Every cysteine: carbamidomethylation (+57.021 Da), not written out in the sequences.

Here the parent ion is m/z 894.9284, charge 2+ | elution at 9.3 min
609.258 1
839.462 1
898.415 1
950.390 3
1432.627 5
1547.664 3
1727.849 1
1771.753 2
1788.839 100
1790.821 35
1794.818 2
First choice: IKDPDAAKPEDW(+3.99)DER
Conf.: 35%
Measured neutral mass: 1787.842 Da
Assigned peaks:
ion	m/z
y(4)	609.26
y(7)	950.39
y(12)	1432.63
y(13)	1547.66
b(8)	839.46
precursor	1788.84

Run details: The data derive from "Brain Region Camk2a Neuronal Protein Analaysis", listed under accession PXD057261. The sample is from Mus musculus. Sample details: extract: BONCAT-labelled protein enrichment (DBCO beads). The peptides result from digestion with trypsin. MS instrument: timsTOF Pro.